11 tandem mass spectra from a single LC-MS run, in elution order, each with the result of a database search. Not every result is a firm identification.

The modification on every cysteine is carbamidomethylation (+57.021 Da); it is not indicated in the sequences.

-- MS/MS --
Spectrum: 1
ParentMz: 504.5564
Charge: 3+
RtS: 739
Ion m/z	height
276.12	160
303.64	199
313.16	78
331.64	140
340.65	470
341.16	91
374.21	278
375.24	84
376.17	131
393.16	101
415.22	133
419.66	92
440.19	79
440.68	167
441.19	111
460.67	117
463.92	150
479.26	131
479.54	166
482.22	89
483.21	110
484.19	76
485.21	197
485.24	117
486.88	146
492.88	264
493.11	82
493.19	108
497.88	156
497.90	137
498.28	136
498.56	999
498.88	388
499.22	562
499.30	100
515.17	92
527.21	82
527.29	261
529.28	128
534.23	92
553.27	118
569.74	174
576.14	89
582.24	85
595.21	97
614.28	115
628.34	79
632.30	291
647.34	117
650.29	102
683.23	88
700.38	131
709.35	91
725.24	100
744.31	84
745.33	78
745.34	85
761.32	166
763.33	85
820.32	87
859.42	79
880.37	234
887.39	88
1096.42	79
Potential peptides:
- RQLEEAEEEAQR with an aluminium ion in place of three protons (+23.958 Da) (unlocalised): less likely, 25%
Peaks accounted for: 374.21 is y3 | 632.30 is y5 | 493.19 is y8(2+) | 527.29 is b4 | 340.65 is b5(2+) | 376.17 is b6(2+) | 880.37 is b7 | 440.68 is b7(2+) | 569.74 is b9(2+) | 485.24 is y4-H2O | 614.28 is y5-H2O | 744.31 is y6-NH3 | 484.19 is y8-H2O(2+) | 1096.42 is y9-H2O | 331.64 is b5-H2O(2+) | 499.30 is a4 | 498.56 is precursor-H2O(3+) | 498.88 is precursor-NH3(3+)

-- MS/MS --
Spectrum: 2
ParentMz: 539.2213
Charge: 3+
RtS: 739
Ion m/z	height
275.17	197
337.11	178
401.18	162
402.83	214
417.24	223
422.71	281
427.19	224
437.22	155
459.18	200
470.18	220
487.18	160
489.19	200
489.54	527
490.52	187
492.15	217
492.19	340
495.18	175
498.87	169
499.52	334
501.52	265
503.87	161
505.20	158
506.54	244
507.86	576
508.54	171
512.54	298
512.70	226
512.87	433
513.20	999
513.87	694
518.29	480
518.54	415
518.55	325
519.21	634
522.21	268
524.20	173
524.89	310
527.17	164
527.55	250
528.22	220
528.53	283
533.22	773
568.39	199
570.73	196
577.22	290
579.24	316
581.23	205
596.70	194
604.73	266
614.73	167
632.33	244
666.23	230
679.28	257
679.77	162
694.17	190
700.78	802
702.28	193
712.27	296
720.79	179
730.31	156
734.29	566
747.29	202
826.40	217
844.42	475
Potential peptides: none found

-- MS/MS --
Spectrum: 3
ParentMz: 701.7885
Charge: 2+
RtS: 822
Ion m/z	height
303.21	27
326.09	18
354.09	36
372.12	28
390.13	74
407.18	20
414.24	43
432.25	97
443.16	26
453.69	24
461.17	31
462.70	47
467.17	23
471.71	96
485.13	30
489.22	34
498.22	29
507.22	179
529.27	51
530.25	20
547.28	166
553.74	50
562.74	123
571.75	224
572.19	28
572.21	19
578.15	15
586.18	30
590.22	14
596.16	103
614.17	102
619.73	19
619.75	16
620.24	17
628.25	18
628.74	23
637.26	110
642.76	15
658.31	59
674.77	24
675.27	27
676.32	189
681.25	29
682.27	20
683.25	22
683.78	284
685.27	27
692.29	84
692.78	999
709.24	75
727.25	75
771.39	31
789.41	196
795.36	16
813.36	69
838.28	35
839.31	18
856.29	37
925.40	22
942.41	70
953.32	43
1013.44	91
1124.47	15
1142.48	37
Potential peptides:
- EMEAELEDERK + an aluminium ion in place of three protons (+23.958 Da) (site open): highly likely, 90%
Species: Homo sapiens
Peaks accounted for: 303.21 is y2 | 432.25 is y3 | 547.28 is y4 | 676.32 is y5 | 789.41 is y6 | 942.41 is y7 | 471.71 is y7(2+) | 1013.44 is y8 | 507.22 is y8(2+) | 1142.48 is y9 | 571.75 is y9(2+) | 637.26 is y10(2+) | 390.13 is b3 | 461.17 is b4 | 614.17 is b5 | 727.25 is b6 | 856.29 is b7 | 628.74 is b10(2+) | 414.24 is y3-H2O | 529.27 is y4-H2O | 530.25 is y4-NH3 | 658.31 is y5-H2O | 771.39 is y6-H2O | 462.70 is y7-H2O(2+) | 498.22 is y8-H2O(2+) | 1124.47 is y9-H2O | 562.74 is y9-H2O(2+) | 372.12 is b3-H2O | 443.16 is b4-H2O | 596.16 is b5-H2O | 709.24 is b6-H2O | 838.28 is b7-H2O | 953.32 is b8-H2O | 619.73 is b10-H2O(2+) | 586.18 is a5 | 692.78 is precursor-H2O(2+) | 467.17 is internal EAE[+23.9581]L | 485.13 is internal MEAE[+23.9581]

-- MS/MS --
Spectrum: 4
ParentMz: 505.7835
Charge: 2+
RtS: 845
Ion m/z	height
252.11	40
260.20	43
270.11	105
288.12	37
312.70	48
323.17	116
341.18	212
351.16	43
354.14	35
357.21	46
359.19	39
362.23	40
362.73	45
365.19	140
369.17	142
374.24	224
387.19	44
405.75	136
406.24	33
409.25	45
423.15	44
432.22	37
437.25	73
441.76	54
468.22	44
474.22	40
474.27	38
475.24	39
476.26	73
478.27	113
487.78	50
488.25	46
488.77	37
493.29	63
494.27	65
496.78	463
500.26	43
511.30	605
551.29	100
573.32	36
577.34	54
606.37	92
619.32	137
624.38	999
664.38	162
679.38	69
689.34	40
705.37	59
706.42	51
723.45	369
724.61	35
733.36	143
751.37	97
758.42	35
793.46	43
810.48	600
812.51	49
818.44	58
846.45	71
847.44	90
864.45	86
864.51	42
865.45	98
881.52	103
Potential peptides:
- EASVLHNLK: almost certain, 99%
Calculated mass: 1009.5556 Da
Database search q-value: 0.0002
Peaks accounted for: 260.20 is y2 | 374.24 is y3 | 511.30 is y4 | 624.38 is y5 | 312.70 is y5(2+) | 723.45 is y6 | 362.23 is y6(2+) | 810.48 is y7 | 405.75 is y7(2+) | 881.52 is y8 | 288.12 is b3 | 387.19 is b4 | 751.37 is b7 | 864.45 is b8 | 357.21 is y3-NH3 | 493.29 is y4-H2O | 494.27 is y4-NH3 | 706.42 is y6-NH3 | 793.46 is y7-NH3 | 270.11 is b3-H2O | 369.17 is b4-H2O | 619.32 is b6-H2O | 733.36 is b7-H2O | 846.45 is b8-H2O | 847.44 is b8-NH3 | 496.78 is precursor-H2O(2+) | 252.11 is internal HN | 365.19 is internal LHN | 437.25 is internal SVLH | 478.27 is internal LHNL

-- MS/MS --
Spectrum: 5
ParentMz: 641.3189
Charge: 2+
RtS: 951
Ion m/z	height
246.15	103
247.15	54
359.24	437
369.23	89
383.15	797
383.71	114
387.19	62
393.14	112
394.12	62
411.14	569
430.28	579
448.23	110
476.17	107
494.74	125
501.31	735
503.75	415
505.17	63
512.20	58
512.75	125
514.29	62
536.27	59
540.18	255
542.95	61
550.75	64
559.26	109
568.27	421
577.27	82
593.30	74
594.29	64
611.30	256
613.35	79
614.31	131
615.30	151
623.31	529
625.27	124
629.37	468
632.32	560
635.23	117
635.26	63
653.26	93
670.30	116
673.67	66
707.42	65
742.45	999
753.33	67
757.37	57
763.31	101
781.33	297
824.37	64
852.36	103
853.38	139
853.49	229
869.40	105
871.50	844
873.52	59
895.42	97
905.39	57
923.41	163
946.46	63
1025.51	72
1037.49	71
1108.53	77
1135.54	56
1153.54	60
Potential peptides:
- KEEELQAALAR + an aluminium ion in place of three protons (+23.958 Da) (site open): highly likely, 90%
Peaks accounted for: 246.15 is y2 | 359.24 is y3 | 430.28 is y4 | 501.31 is y5 | 629.37 is y6 | 742.45 is y7 | 871.50 is y8 | 512.75 is y9(2+) | 1153.54 is y10 | 577.27 is y10(2+) | 411.14 is b3 | 540.18 is b4 | 653.26 is b5 | 781.33 is b6 | 852.36 is b7 | 923.41 is b8 | 853.49 is y8-H2O | 503.75 is y9-H2O(2+) | 1135.54 is y10-H2O | 568.27 is y10-H2O(2+) | 393.14 is b3-H2O | 635.26 is b5-H2O | 763.31 is b6-H2O | 905.39 is b8-H2O | 383.15 is a3 | 625.27 is a5 | 753.33 is a6 | 824.37 is a7 | 632.32 is precursor-H2O(2+)

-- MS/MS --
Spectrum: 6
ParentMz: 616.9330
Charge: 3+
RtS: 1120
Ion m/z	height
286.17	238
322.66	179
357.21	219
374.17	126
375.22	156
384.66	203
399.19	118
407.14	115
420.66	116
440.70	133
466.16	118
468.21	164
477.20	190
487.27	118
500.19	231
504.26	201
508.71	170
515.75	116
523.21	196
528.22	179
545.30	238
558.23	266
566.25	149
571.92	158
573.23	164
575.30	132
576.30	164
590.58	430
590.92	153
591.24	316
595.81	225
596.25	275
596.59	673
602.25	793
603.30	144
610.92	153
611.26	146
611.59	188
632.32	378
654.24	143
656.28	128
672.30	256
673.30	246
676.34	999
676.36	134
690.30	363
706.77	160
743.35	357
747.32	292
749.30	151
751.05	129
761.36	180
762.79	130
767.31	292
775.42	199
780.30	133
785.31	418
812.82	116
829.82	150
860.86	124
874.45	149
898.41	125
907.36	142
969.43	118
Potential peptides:
- KMEDSVGCLETAEEVK with an aluminium ion in place of three protons (+23.958 Da); the site is not settled: highly likely, 90%
Species: Homo sapiens
Peaks accounted for: 375.22 is y3 | 504.26 is y4 | 575.30 is y5 | 676.36 is y6 | 673.30 is y12(2+) | 860.86 is y15(2+) | 591.24 is b5 | 690.30 is b6 | 747.32 is b7 | 374.17 is b7(2+) | 907.36 is b8 | 357.21 is y3-H2O | 573.23 is b5-H2O | 672.30 is b6-H2O | 610.92 is precursor-H2O(3+) | 611.26 is precursor-NH3(3+)

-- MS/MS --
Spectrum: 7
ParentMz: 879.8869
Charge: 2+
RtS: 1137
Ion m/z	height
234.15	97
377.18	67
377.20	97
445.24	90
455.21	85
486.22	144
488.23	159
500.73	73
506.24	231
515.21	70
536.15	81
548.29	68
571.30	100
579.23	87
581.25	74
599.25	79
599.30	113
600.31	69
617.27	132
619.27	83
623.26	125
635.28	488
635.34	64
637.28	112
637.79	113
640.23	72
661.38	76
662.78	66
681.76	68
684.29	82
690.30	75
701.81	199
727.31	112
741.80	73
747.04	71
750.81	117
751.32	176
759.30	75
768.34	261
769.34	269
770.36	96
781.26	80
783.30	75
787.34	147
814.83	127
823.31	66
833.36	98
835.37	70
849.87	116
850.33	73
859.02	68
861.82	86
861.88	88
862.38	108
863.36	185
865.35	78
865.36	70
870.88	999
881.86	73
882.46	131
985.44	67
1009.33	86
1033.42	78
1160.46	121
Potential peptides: not identified

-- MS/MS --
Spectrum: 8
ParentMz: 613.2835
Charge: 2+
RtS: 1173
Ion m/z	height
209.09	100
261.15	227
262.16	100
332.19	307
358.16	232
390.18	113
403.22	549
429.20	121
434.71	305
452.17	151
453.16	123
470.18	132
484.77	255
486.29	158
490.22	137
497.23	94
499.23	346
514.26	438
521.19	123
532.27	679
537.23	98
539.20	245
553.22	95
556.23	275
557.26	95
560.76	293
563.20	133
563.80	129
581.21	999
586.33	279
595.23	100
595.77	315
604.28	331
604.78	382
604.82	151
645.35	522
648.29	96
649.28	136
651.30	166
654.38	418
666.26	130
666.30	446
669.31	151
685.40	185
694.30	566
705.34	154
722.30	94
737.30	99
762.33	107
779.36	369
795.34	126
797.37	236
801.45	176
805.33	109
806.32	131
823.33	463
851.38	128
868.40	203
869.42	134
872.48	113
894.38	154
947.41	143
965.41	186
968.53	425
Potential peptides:
- DLEAQIEAANK and an aluminium ion in place of three protons (+23.958 Da), position not fixed by the fragments: highly likely, 90%
Species: Homo sapiens
Peaks accounted for: 261.15 is y2 | 332.19 is y3 | 403.22 is y4 | 556.23 is y5 | 669.31 is y6 | 797.37 is y7 | 868.40 is y8 | 434.71 is y8(2+) | 499.23 is y9(2+) | 358.16 is b3 | 429.20 is b4 | 557.26 is b5 | 823.33 is b7 | 894.38 is b8 | 965.41 is b9 | 539.20 is y5-NH3 | 651.30 is y6-H2O | 779.36 is y7-H2O | 390.18 is y7-H2O(2+) | 851.38 is y8-NH3 | 490.22 is y9-H2O(2+) | 805.33 is b7-H2O | 806.32 is b7-NH3 | 947.41 is b9-H2O | 795.34 is a7 | 604.28 is precursor-H2O(2+) | 604.78 is precursor-NH3(2+)

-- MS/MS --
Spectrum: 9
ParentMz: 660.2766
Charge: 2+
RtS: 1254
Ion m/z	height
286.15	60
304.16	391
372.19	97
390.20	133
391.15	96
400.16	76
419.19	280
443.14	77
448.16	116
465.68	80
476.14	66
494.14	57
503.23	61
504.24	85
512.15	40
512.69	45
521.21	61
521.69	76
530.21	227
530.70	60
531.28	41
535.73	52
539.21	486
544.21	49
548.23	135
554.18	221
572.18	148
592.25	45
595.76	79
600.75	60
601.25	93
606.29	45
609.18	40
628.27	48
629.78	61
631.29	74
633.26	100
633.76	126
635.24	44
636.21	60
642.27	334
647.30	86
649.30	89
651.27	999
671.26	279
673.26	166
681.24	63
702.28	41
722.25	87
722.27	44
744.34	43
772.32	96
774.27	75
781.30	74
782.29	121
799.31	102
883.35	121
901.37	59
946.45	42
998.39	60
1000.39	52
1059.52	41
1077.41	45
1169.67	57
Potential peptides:
- EIFMQVEDER with an aluminium ion in place of three protons (+23.958 Da) (unlocalised): highly likely, 90%
Species: Homo sapiens
Peaks accounted for: 304.16 is y2 | 419.19 is y3 | 572.18 is y4 | 671.26 is y5 | 799.31 is y6 | 400.16 is y6(2+) | 465.68 is y7(2+) | 1077.41 is y8 | 539.21 is y8(2+) | 595.76 is y9(2+) | 390.20 is b3 | 649.30 is b5 | 901.37 is b7 | 286.15 is y2-H2O | 554.18 is y4-H2O | 781.30 is y6-H2O | 782.29 is y6-NH3 | 391.15 is y6-H2O(2+) | 530.21 is y8-H2O(2+) | 530.70 is y8-NH3(2+) | 372.19 is b3-H2O | 503.23 is b4-H2O | 631.29 is b5-H2O | 883.35 is b7-H2O | 998.39 is b8-H2O | 651.27 is precursor-H2O(2+)

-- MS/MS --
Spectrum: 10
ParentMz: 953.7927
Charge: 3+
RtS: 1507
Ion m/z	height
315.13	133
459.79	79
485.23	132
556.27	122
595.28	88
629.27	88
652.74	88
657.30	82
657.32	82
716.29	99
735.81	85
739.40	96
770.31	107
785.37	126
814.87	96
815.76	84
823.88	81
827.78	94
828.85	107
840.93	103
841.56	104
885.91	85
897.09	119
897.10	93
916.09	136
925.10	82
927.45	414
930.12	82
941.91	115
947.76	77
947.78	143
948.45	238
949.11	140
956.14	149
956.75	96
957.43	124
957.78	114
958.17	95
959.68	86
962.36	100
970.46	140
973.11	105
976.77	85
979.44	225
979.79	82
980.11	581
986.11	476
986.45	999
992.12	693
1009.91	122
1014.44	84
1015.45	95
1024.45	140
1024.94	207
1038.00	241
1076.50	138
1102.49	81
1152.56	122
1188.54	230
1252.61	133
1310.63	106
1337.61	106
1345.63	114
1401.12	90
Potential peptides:
- AVADQATQNN[+0.9840]SSHGSPDSYSLLLNQLK: about even, 40%
- AVADQATQN[+0.9840]NSSHGSPDSYSLLLNQLK: less likely, 25%
Peaks accounted for, assuming the first: 841.56 is y7 | 739.40 is y13(2+) | 1038.00 is y19(2+) | 1152.56 is y21(2+) | 897.09 is y25(3+) | 485.23 is b5 | 556.27 is b6 | 657.32 is b7 | 785.37 is b8 | 1014.44 is b10 | 1188.54 is b12 | 1009.91 is b20(2+) | 986.45 is a10 | 947.78 is precursor-H2O(3+) | 1015.45 is b10+i

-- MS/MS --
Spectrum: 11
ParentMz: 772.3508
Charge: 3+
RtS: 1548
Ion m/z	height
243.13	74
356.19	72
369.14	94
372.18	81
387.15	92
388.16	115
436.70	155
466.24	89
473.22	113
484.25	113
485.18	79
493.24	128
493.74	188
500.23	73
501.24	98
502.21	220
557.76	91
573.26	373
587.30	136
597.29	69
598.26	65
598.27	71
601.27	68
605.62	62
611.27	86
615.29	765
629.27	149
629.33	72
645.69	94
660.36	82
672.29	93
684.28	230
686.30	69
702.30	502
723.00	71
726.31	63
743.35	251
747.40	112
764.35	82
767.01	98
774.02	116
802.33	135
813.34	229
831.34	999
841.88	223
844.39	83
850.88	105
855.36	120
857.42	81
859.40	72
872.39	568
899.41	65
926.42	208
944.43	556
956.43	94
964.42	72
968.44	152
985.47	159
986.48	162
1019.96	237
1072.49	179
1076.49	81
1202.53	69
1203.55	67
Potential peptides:
- MQQNIQELEEQLEEEES[-18.0106]AR: about even, 40%
- MQQNIQELEEQLEEE[-18.0106]ESAR: less likely, 20%
- MQQNIQELEEQLEEEE[-18.0106]SAR: less likely, 20%
Species: Homo sapiens
Peaks accounted for, assuming the first: 573.26 is y5 | 702.30 is y6 | 831.34 is y7 | 944.43 is y8 | 1072.49 is y9 | 601.27 is y10(2+) | 850.88 is y14(2+) | 388.16 is b3 | 502.21 is b4 | 615.29 is b5 | 743.35 is b6 | 872.39 is b7 | 985.47 is b8 | 684.28 is y6-H2O | 813.34 is y7-H2O | 926.42 is y8-H2O | 841.88 is y14-H2O(2+) | 1019.96 is y17-NH3(2+) | 485.18 is b4-NH3 | 598.27 is b5-NH3 | 726.31 is b6-NH3 | 855.36 is b7-NH3 | 968.44 is b8-NH3 | 587.30 is a5 | 844.39 is a7 | 243.13 is internal EL | 356.19 is internal QNI | 369.14 is internal EEQ-H2O | 372.18 is internal ELE | 387.15 is internal EEQ | 484.25 is internal QQNI | 500.23 is internal QELE | 986.48 is b8+i

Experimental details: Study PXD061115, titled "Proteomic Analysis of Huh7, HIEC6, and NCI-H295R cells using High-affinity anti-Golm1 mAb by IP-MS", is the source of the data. Sample from Homo sapiens. Immunoprecipitation coupled to mass spectrometry was used to find proteins interacting with Golm1 (GP73). A high-affinity anti-Golm1 monoclonal antibody or control IgG was used to pull down proteins from human cell line lysates, and proteins enriched in or exclusive to the Golm1 pull-down were considered putative partners. Recorded for this sample: strain: NCI-H295R; treatment: control IgG pull-down; extract: immunoprecipitation. Proteolysis: trypsin. Spectra from Bruker Daltonics timsTOF series.